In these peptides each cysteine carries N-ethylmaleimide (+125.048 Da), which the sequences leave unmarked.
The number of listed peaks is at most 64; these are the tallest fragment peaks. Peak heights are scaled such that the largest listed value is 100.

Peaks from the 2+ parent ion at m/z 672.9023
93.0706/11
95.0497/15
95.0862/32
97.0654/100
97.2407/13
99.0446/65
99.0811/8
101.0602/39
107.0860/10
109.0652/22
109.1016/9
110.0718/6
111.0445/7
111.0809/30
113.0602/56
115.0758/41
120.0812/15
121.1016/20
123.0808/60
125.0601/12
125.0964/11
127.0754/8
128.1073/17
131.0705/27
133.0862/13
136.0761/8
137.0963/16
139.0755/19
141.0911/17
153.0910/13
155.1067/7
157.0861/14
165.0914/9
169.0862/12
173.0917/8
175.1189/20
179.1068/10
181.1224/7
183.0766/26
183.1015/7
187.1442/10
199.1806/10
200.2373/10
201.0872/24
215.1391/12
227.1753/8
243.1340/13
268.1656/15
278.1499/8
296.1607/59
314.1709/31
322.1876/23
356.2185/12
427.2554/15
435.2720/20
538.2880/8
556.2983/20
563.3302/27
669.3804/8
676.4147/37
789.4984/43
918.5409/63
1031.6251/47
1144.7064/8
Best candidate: [+42.0106]-GTILELLQLFR (favoured)
Peak labels: 120.0812 [immonium F], 173.0917 [a2+], 175.1189 [y1+], 183.0766 [b2-H2O+], 201.0872 [b2+], 296.1607 [b3-H2O+], 314.1709 [b3+], 322.1876 [y2+], 356.2185 [int(ILE)], 427.2554 [b4+], 435.2720 [y3+], 538.2880 [b5-H2O+], 556.2983 [b5+], 563.3302 [y4+], 669.3804 [b6+], 676.4147 [y5+], 789.4984 [y6+], 918.5409 [y7+], 1031.6251 [y8+], 1144.7064 [y9+]

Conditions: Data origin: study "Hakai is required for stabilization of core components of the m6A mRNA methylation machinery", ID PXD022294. Species sampled: Drosophila melanogaster. Sample conditions: strain: S2R+; material: cells; silac mix: Hakai knockdown (heavy) vs lacZ control knockdown (light), forward. The digestion used trypsin. Acquisition: HCD on Q Exactive Plus.